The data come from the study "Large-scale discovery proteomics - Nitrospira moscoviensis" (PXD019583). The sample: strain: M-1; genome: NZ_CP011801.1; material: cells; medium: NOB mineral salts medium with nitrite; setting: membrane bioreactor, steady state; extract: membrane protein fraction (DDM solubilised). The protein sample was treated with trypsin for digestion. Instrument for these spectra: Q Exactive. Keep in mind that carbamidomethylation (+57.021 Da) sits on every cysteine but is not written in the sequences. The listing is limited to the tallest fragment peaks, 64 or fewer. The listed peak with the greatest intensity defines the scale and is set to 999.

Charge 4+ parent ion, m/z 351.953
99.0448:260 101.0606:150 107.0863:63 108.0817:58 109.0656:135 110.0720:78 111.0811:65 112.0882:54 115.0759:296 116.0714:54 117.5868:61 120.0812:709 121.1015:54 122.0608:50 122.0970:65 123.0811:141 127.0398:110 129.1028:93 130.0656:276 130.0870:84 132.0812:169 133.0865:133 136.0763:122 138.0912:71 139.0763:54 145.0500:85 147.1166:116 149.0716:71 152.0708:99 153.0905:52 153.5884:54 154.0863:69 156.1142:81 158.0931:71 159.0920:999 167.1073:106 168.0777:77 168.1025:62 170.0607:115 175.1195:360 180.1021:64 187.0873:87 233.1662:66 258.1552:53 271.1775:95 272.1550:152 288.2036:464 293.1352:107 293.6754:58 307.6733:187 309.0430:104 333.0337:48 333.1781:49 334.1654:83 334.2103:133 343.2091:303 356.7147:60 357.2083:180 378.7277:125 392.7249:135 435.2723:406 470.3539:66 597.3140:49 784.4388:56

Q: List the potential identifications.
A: RRTEAVAWFLR
Est. probability: 99%
Not ruled out: n/a

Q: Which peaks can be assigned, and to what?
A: y1 175.1195 | y2 288.2036 | y3 435.2723 | b4^2 272.1550 | b5^2 307.6733 | b6^2 357.2083 | b7 784.4388 | b7^2 392.7249 | y1-NH3 158.0931 | y2-NH3 271.1775 | b5-NH3 597.3140 | internal RT 258.1552 | immonium R-NH3 112.0882 | immonium F 120.0812 | immonium W 159.0920

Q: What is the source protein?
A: Transcriptional regulatory protein DevR (DosR) (devR, A0A0K2G7Q0), residues 203 to 213.

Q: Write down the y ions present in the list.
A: y1, y2 and y3.